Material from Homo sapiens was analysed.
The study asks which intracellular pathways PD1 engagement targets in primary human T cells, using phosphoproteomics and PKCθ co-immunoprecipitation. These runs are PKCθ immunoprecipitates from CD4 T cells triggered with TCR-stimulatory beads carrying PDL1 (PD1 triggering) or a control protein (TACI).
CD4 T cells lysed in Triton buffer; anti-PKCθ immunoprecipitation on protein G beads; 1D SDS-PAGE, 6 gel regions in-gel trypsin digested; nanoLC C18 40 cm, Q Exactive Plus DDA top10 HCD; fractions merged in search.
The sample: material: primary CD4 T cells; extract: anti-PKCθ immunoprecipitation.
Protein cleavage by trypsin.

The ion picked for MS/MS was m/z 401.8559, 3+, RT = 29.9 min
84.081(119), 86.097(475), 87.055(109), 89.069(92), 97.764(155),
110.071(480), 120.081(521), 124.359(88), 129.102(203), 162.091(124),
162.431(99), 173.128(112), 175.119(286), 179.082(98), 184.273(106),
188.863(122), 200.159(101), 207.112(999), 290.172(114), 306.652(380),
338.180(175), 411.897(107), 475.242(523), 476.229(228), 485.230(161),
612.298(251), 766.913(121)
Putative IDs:
1. SFEDIHHYR (99%)
Mods: none | Formula: C54H74N16O16 | Calculated mass: 1202.5469 Da | Explained intensity: 71% | Cleavages seen: 5 of 8 | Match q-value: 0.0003 | Taxon: Homo sapiens | Observed mass: 1202.546 Da
Explained peaks:
| m/z | ion |
|---|---|
| 86.097 | immonium L/I |
| 110.071 | immonium H |
| 120.081 | immonium F |
| 175.119 | y1 |
| 207.112 | a2 |
| 306.652 | y4^2 |
| 338.180 | y2 |
| 475.242 | y3 |
| 476.229 | y7-H2O^2 |
| 485.230 | y7^2 |
| 612.298 | y4 |